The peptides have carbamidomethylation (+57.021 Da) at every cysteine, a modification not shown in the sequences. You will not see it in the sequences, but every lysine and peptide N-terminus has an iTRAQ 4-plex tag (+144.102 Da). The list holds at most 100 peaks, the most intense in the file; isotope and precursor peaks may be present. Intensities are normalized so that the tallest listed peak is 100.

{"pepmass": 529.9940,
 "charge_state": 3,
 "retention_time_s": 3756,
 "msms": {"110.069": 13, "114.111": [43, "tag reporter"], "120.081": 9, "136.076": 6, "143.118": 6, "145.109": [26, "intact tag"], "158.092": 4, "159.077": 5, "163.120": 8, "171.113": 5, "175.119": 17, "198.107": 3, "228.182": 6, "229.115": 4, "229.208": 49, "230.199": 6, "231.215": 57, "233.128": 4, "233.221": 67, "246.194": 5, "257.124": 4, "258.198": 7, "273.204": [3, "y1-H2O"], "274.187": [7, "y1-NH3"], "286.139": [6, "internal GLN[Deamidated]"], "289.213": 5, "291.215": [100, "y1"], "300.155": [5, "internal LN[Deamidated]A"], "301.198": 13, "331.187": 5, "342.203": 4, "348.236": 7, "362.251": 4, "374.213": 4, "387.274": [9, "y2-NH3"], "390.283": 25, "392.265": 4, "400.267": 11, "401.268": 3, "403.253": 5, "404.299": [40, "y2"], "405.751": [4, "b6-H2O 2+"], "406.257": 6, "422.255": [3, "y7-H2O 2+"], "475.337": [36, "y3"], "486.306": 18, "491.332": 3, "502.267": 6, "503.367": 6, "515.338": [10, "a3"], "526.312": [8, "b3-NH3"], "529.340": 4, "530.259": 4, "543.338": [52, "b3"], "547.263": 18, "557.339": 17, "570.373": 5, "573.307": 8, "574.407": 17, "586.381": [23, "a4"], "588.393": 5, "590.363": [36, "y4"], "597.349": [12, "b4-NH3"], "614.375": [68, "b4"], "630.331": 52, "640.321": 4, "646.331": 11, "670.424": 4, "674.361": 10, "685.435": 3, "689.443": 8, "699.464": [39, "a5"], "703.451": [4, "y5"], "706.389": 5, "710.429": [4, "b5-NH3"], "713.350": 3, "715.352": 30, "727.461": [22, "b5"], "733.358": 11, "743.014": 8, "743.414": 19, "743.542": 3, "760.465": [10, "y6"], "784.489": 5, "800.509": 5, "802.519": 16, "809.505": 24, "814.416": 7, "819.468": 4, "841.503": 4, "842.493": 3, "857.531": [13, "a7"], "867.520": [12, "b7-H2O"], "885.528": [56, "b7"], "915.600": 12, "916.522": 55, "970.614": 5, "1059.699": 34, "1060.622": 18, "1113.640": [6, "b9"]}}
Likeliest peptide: RIEAITGLN[Deamidated]ALK
Certainty: near certain
Formula: C65[13C]6H126N18[15N]2O20
Intensity explained: 44%
Bonds covered: 9 of 11
Protein: Alanine--tRNA ligase (alaS, Q5F7C4)
Order taken from the database: R1-E3

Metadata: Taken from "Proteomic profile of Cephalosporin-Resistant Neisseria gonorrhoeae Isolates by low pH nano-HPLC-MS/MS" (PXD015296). The material is from Neisseria gonorrhoeae. Sample details: material: cells; medium: GC agar; time: 20 h growth; extract: whole-cell lysate, tryptic peptides; itraq channels: reference strain ATCC 49226 (114) and three cephalosporin-resistant clinical isolates (115, 116, 117). Digested with trypsin. These spectra were measured on Q Exactive.